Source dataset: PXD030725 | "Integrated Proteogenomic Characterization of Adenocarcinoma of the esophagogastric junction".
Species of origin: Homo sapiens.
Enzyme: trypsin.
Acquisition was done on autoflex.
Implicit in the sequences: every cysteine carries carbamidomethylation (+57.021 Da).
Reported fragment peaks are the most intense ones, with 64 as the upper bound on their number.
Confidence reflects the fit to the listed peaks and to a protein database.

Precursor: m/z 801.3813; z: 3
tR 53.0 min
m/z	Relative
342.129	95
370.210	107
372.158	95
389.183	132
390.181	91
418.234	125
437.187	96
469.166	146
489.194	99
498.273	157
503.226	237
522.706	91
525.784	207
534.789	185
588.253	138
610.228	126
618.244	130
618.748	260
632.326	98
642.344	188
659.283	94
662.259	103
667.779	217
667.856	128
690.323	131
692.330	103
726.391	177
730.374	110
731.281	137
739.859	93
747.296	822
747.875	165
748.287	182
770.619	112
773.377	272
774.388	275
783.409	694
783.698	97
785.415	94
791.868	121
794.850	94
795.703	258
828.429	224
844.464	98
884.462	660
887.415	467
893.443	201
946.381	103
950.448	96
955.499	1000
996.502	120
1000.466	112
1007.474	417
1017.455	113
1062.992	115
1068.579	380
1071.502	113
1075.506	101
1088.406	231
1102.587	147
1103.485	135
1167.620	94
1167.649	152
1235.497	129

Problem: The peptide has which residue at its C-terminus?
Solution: Arginine, i.e. R.

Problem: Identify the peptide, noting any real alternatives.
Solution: M[Oxidation]LQNDEPEDFVIATGEVHSVR
Probability correct: 0.99

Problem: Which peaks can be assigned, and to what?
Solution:
ion	m/z
internal DEP	342.129
b_3-17	372.158
b_3	389.183
internal PEDF	489.194
y_4	498.273
b_4	503.226
y_10-18^2	525.784
y_10^2	534.789
b_5	618.244
y_6	726.391
b_6	747.296
y_7	783.409
precursor-17^3	795.703
y_15^2	828.429
y_8	884.462
y_17^2	950.448
y_9	955.499
y_18^2	1007.474
y_19-17^2	1062.992
y_10	1068.579
y_19^2	1071.502
b_9	1088.406
y_11	1167.649
b_10	1235.497

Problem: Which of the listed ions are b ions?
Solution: b3, b4, b5, b6, b9 and b10.

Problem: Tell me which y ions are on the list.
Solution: y4, y6, y7, y8, y9, y10, y11, y15, y17, y18 and y19.

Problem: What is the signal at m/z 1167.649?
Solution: That's y_11 at m/z 1167.649, in other words the last 11 residues (VIATGEVHSVR), charge 1+.

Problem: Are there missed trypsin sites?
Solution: No missed sites.